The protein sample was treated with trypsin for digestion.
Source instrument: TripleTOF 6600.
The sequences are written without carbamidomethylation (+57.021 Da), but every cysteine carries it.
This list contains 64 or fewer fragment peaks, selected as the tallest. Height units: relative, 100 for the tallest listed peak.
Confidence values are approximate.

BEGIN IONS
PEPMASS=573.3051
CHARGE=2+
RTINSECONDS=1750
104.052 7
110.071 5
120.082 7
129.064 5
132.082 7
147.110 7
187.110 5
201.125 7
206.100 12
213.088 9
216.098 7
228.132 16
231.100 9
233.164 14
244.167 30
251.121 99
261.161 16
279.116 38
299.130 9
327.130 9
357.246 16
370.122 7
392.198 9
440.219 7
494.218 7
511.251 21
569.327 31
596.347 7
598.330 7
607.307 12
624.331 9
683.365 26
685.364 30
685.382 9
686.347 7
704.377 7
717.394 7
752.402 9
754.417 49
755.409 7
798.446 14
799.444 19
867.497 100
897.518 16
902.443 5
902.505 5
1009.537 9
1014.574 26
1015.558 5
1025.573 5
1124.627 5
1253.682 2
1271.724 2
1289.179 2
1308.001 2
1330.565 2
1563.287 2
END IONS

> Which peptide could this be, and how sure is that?
MFLANPDLPK (confidence 99%)

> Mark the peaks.
y1 at 147.110; y2 at 244.167; y3 at 357.246; y5 at 569.327; y6 at 683.365; y7 at 754.417; y8 at 867.497; y9 at 1014.574; b2 at 279.116; b3 at 392.198; b8 at 902.443; a2 at 251.121; int PD at 213.088; int FL-28 at 233.164; int FL at 261.161; int NPD at 327.130; imm(M) at 104.052; imm(F) at 120.082

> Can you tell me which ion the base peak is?
mz=867.497; ion=y8; description=the last 8 residues (LANPDLPK), charge 1+

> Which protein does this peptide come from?
12-oxophytodienoate reductase 11 (LOC101498570, A0A1S2Z004), residues 334 to 343.

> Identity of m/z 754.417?
That's y7 at m/z 754.417, in other words the last 7 residues (ANPDLPK), charge 1+.